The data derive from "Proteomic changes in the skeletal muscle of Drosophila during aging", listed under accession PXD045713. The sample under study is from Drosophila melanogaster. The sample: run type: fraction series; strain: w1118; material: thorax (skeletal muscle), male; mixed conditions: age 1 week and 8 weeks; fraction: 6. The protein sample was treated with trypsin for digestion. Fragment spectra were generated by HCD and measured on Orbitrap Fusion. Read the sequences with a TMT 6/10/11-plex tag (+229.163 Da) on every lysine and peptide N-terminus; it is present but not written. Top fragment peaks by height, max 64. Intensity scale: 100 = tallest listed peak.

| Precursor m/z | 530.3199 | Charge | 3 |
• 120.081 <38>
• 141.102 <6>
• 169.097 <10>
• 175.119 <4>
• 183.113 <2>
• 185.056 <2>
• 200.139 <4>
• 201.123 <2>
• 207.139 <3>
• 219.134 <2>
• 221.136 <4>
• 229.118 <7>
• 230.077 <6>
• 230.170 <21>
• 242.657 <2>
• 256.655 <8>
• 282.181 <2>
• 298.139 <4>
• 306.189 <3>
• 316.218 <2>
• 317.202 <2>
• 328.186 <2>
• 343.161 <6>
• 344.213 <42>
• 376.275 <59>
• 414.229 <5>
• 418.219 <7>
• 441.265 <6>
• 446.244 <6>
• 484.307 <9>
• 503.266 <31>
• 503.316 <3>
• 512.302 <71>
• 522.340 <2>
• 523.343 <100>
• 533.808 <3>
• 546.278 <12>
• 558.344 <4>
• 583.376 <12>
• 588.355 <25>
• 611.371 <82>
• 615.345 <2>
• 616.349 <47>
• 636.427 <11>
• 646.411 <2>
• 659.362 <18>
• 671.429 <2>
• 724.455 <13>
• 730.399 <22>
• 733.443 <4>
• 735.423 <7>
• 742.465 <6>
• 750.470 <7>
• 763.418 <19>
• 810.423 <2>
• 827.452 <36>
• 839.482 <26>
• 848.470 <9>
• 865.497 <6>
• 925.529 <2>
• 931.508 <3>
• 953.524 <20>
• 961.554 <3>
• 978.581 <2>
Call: NPAVLDNLFK
Assignment confidence: 0.99
Other possibilities: nothing close
Mods: only the fixed ones
Molecular formula: C68[13C]8H123N15[15N]2O19
Neutral mass: 1587.938 Da
Order not shown by the fragments: none
Identified fragments:
- F immonium, 120.081
- internal-PA-CO, 141.102
- internal-PA, 169.097
- internal-LD-CO, 201.123
- internal-LD, 229.118
- internal-DN, 230.077
- intact tag, 230.170
- a1+, 316.218
- internal-VLD, 328.186
- internal-LDN, 343.161
- b1+, 344.213
- y1+, 376.275
- b2+, 441.265
- a3+, 484.307
- b3+, 512.302
- y2+, 523.343
- a4+, 583.376
- b4+, 611.371
- y3+, 636.427
- b5+, 724.455
- y4-NH3+, 733.443
- y4+, 750.470
- b6+, 839.482
- y5-NH3+, 848.470
- y5+, 865.497
- a7+, 925.529
- b7+, 953.524
- y6-NH3+, 961.554
- y6+, 978.581